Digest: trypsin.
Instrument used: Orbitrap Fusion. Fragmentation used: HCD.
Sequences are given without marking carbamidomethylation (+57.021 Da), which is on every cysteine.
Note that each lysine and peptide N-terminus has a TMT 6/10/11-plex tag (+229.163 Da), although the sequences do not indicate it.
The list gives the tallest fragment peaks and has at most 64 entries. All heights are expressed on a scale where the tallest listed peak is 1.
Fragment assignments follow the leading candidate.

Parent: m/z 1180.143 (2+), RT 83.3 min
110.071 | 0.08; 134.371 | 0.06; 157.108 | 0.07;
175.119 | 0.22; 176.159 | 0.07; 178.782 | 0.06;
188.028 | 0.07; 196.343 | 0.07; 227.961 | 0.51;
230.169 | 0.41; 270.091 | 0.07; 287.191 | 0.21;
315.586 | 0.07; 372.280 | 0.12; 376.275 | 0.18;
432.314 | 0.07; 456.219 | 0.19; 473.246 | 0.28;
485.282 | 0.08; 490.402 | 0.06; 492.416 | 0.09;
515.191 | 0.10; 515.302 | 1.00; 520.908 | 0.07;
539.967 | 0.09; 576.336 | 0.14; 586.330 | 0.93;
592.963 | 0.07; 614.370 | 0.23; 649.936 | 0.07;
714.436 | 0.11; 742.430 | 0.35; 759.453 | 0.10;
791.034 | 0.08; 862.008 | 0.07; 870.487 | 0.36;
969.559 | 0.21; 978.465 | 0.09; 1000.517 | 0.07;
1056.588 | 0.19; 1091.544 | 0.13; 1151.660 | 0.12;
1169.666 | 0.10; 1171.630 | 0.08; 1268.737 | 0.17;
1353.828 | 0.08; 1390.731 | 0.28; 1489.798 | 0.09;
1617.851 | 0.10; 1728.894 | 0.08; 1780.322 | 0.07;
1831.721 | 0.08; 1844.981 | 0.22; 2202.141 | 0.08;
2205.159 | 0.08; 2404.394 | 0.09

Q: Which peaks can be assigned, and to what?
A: y1 (175.119); y4 (473.246); y5 (586.330); y8 (978.465); y9 (1091.544); y12 (1390.731); y13 (1489.798); y14 (1617.851); y16 (1844.981); b1 (287.191); b3 (515.302); b4 (614.370); b5 (742.430); b6 (870.487); b7 (969.559); b8 (1056.588); b9 (1169.666); b10 (1268.737); y1-H2O (157.108); y4-NH3 (456.219); y15-NH3 (1728.894); b9-H2O (1151.660); a2 (372.280); a5 (714.436); prec-NH3^2+ (1171.630); intact tag (230.169)

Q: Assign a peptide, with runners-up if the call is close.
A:
- GIDVQQVSLVINYDLPSNR	confident, 99%

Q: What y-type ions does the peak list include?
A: y1, y4, y5, y8, y9, y12, y13, y14 and y16.

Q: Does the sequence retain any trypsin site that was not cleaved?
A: Zero.